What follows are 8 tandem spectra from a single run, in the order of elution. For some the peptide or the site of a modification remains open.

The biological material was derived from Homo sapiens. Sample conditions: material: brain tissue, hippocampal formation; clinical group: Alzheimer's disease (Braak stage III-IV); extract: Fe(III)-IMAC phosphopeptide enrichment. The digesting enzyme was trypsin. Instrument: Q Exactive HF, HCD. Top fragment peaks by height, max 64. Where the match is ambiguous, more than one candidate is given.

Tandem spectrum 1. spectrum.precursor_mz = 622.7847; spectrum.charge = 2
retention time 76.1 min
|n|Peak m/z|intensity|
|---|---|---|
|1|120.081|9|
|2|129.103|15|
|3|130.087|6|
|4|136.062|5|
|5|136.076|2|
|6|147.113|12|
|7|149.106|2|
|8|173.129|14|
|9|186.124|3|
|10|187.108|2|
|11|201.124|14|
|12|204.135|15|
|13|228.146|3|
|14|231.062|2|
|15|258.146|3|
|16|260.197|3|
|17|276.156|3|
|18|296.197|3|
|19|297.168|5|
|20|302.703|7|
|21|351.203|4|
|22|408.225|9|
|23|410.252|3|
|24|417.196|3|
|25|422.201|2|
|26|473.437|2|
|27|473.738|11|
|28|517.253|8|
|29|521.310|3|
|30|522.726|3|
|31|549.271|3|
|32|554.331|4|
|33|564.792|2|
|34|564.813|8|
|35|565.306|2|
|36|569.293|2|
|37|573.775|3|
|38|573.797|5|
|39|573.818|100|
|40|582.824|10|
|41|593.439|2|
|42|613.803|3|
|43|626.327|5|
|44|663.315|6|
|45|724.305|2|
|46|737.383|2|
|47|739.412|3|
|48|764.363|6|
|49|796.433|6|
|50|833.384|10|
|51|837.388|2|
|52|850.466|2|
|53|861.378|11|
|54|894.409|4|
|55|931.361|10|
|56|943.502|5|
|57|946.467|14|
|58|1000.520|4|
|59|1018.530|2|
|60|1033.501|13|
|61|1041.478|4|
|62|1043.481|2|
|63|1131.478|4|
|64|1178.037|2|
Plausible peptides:
#1 LSLS[Phospho]TNC[Carbamidomethyl]IEK: firm
Assigned peaks:
ion	m/z
y1-H2O+	129.103
y1-NH3+	130.087
y1+	147.113
a2+	173.129
b2+	201.124
y2-H2O+	258.146
y2+	276.156
b3-H2O+	296.197
y7-H3PO4++	417.196
y8-H3PO4++	473.738
y9-H3PO4++	517.253
y8++	522.726
y4+	549.271
precursor-H3PO4++	573.797
y5+	663.315
y6+	764.363
y7-H3PO4+	833.384
y7+	931.361
y8-H3PO4+	946.467
y9-H3PO4+	1033.501
y9+	1131.478

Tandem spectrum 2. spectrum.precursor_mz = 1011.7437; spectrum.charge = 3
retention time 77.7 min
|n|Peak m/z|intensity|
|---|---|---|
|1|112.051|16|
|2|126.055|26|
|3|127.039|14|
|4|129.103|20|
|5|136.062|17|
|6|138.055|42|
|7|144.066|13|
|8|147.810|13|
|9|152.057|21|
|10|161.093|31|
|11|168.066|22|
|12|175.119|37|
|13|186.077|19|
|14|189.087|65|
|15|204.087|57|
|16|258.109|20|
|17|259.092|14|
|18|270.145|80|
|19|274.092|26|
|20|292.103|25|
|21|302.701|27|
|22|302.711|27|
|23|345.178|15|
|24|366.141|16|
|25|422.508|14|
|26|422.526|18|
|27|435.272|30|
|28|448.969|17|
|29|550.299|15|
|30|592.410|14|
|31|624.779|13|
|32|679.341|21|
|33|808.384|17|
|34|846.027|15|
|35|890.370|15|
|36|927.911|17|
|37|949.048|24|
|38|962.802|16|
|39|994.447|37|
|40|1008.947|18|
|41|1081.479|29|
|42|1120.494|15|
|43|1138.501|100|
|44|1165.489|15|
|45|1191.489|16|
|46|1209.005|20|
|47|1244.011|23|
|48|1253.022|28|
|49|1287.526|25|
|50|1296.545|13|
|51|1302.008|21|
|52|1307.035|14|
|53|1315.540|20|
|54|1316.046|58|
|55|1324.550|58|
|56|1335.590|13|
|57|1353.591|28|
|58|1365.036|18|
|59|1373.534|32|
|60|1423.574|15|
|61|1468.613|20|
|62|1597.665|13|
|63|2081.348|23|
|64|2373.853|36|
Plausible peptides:
#1 TSVGSSSS[Phospho]DEYKQEDSQGSGEEEDFIR: good
#2 TSVGSSS[Phospho]SDEYKQEDSQGSGEEEDFIR: speculative
The fragments leave the site open.
Assigned peaks (best match):
ion	m/z
a2+	161.093
y1+	175.119
b2+	189.087
int. QE	258.109
int. EE	259.092
b3-H2O+	270.145
b4+	345.178
y3+	435.272
y4+	550.299
y11-H2O++	624.779
y5+	679.341
y6+	808.384
y25+++	949.048
y8+	994.447
y17++	1008.947
y9+	1081.479
y10-H2O+	1120.494
y10+	1138.501
y20-H3PO4++	1165.489
y21-H3PO4++	1209.005
y24-H3PO4++	1324.550
y12-H2O+	1335.590
y12+	1353.591
y13+	1468.613
y14+	1597.665

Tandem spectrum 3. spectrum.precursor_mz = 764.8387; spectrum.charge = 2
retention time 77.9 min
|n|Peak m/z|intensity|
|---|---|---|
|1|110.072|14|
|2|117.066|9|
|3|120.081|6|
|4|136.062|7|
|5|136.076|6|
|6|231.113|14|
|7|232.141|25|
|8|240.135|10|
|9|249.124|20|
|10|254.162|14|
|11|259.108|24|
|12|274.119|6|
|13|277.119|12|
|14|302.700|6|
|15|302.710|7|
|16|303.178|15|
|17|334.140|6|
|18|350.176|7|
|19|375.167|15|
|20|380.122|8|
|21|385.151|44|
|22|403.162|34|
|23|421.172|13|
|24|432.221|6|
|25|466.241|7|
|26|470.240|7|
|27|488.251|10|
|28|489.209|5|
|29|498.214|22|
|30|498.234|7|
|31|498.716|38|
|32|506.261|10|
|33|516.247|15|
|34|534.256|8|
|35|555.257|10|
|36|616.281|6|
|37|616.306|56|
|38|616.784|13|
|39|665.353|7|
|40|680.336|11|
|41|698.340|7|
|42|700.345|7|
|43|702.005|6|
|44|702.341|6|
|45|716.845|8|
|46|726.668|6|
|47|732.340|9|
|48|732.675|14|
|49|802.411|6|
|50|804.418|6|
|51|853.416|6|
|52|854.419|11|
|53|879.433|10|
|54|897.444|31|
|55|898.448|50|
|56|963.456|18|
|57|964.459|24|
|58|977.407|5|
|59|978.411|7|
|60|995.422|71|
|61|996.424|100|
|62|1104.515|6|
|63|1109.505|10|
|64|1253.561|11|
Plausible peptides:
#1 EFGSLPTT[Phospho]PSEQR: good
Assigned peaks:
ion	m/z
immonium F	120.081
a2+	249.124
b2-H2O+	259.108
b2+	277.119
y2+	303.178
b3+	334.140
y6-H3PO4++	350.176
int. PTT[Phospho]	380.122
b4-H2O+	403.162
b4+	421.172
y3+	432.221
y8-H2O++	489.209
y8++	498.214
a5+	506.261
b5-H2O+	516.247
b5+	534.256
y5+	616.306
y8-H3PO4+	897.444
y8-H2O+	977.407
y8+	995.422

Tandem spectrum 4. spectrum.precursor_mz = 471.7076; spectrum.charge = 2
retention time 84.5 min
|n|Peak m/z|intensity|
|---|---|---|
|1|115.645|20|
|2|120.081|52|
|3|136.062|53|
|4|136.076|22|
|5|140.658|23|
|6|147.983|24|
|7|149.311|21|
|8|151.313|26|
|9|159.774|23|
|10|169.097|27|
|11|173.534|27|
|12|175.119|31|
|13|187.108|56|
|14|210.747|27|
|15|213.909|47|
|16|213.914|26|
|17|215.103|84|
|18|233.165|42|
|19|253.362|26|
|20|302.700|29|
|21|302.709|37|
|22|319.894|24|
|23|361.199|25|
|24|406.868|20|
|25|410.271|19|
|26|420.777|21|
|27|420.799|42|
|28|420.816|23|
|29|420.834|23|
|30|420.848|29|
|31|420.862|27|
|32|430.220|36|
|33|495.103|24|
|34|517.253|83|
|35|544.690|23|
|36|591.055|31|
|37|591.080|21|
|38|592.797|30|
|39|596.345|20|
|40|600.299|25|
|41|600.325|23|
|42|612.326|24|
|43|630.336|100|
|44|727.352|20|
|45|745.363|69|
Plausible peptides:
#1 VDLSS[Phospho]WR: good
#2 VDLS[Phospho]SWR: speculative
The fragments leave the site open.
Assigned peaks (best match):
ion	m/z
y1+	175.119
a2+	187.108
b2+	215.103
y2+	361.199
y3-H3PO4+	430.220
y4-H3PO4+	517.253
y5-H3PO4+	630.336
y6-H3PO4+	745.363

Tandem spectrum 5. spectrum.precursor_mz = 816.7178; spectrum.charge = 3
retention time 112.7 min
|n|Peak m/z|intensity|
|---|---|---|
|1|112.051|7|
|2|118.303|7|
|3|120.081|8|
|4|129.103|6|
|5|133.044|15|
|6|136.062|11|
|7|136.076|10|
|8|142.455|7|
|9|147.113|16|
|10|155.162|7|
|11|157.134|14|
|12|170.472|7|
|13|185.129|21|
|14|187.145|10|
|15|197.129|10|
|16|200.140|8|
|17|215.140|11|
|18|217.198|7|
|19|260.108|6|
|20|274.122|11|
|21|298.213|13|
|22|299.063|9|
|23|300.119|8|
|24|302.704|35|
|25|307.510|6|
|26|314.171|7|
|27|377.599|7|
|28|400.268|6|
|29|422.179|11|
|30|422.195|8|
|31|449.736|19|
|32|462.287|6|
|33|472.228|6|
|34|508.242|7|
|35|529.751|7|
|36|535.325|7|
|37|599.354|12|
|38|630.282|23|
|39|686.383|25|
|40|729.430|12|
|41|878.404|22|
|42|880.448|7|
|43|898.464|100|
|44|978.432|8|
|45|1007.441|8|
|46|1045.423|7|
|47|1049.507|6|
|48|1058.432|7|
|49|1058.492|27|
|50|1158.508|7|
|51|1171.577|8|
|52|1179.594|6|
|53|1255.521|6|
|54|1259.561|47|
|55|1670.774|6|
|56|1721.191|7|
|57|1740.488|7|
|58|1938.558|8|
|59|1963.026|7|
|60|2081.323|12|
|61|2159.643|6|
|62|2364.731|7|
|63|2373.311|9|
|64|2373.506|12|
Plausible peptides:
#1 LPT[Phospho]PQEETSLTLC[Carbamidomethyl]PDSPQNLK: fair
#2 LPTPQEET[Phospho]SLTLC[Carbamidomethyl]PDSPQNLK: speculative
#3 LPTPQEETS[Phospho]LTLC[Carbamidomethyl]PDSPQNLK: speculative
The fragments leave the site open.
Assigned peaks (best match):
ion	m/z
y1-H2O+	129.103
immonium C(cam)	133.044
y1+	147.113
int. PDS	300.119
y8++	449.736
y9++	529.751
y5+	599.354
y6+	686.383
y8-H2O+	880.448
y8+	898.464
b9-H2O+	1045.423
y9+	1058.492
b10-H2O+	1158.508
y10+	1171.577
b11-H3PO4+	1179.594
b11-H2O+	1259.561

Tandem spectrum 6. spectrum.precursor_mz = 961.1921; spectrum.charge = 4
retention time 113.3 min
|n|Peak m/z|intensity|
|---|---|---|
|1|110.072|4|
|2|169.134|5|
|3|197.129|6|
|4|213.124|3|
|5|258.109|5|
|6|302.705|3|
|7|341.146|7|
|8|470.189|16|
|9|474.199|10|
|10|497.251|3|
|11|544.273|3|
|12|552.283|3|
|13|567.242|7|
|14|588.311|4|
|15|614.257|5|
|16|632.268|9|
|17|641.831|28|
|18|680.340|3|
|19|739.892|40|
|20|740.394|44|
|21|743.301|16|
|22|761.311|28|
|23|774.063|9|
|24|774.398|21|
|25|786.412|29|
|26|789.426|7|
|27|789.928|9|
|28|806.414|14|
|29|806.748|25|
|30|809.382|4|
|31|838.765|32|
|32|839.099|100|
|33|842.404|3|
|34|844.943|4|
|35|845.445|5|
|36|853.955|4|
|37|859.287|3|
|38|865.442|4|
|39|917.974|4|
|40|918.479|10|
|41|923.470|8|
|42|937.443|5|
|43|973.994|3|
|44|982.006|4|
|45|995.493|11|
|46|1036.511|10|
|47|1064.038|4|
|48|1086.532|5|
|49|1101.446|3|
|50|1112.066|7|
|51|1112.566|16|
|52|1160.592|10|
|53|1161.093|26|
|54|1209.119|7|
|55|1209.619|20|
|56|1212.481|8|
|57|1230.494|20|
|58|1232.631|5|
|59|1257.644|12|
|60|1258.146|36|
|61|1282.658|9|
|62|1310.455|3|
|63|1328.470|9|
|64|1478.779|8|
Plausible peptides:
#1 AS[Phospho]FGEGTEPDQEPPPPYQEQVPVPVYHPTPSQTR: good
#2 ASFGEGT[Phospho]EPDQEPPPPYQEQVPVPVYHPTPSQTR: speculative
The fragments leave the site open.
Assigned peaks (best match):
ion	m/z
immonium H	110.072
int. VP-CO	169.134
int. VP	197.129
int. QE	258.109
int. PDQ	341.146
int. EPDQ	470.189
b5-H3PO4+	474.199
int. PVYH	497.251
int. PPPPY	552.283
int. PDQEP	567.242
y5+	588.311
b7-H3PO4+	632.268
y11++	641.831
int. PPPPYQ	680.340
y13++	739.892
y13++ isotope	740.394
b8-H3PO4+	761.311
y20+++	774.063
y20+++ isotope	774.398
y7+	786.412
y14++	789.426
y14++ isotope	789.928
y21+++	806.414
y21+++ isotope	806.748
y22+++	838.765
y15-NH3++	844.943
y15-NH3++ isotope	845.445
b8+	859.287
y16++	917.974
y8+	923.470
y17++	982.006
y9+	1086.532
b11-H3PO4+	1101.446
y19++	1112.066
y19++ isotope	1112.566
y20++	1160.592
y20++ isotope	1161.093
y21++	1209.119
b12-H3PO4+	1230.494
y22++	1257.644
y11+	1282.658
b12-H2O+	1310.455
b12+	1328.470
y13+	1478.779

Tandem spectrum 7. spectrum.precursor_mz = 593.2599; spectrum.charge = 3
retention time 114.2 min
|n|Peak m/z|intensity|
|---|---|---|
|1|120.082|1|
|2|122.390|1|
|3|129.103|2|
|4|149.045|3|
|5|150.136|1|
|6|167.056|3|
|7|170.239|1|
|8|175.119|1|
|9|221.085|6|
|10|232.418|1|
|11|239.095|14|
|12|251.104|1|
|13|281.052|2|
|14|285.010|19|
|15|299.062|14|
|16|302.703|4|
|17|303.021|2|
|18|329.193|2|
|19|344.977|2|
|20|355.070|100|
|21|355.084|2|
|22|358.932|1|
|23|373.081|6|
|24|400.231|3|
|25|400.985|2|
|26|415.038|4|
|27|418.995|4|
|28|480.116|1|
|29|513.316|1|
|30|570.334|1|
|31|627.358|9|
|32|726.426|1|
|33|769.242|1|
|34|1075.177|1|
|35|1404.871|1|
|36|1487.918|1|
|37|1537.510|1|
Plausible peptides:
#1 SYVS[Phospho]SGEMMVGGLAPGR: tentative
#2 SYVSS[Phospho]GEMMVGGLAPGR: speculative
The fragments leave the site open.
Assigned peaks (best match):
ion	m/z
y1+	175.119
b2+	251.104
y3+	329.193
y4+	400.231
y5+	513.316
y6+	570.334
y7+	627.358
y8+	726.426

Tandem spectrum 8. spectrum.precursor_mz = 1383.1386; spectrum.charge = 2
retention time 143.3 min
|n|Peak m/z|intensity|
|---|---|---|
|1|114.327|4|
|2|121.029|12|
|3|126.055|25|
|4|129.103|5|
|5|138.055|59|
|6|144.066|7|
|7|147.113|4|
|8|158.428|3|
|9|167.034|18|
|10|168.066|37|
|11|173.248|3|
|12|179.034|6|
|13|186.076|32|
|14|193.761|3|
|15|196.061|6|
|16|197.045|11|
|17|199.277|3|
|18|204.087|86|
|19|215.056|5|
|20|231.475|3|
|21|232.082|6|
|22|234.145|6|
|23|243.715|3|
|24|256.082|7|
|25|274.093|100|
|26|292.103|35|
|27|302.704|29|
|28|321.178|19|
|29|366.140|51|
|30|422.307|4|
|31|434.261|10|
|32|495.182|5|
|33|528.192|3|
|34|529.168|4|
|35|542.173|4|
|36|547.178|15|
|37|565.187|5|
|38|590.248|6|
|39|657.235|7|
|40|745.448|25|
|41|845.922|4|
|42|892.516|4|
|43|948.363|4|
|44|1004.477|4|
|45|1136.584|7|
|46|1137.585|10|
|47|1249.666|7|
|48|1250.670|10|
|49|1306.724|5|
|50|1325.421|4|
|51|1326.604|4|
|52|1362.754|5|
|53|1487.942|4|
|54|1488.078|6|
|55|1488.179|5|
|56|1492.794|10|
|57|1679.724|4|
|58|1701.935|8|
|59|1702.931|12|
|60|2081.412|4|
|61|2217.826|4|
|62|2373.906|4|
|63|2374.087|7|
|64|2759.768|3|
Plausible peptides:
#1 ETETFSDSS[Phospho]PIEIIDEFPTLISSK: tentative
#2 ETETFSDS[Phospho]SPIEIIDEFPTLISSK: speculative
#3 ETET[Phospho]FSDSSPIEIIDEFPTLISSK: speculative
#4 ETETFS[Phospho]DSSPIEIIDEFPTLISSK: speculative
The fragments leave the site open.
Assigned peaks (best match):
ion	m/z
y1-H2O+	129.103
y1+	147.113
y2+	234.145
y3+	321.178
y4+	434.261
b5-H2O+	590.248
y7+	745.448
y8+	892.516
y10+	1136.584
y11+	1249.666
y12+	1362.754
y15+	1701.935
y15+ isotope	1702.931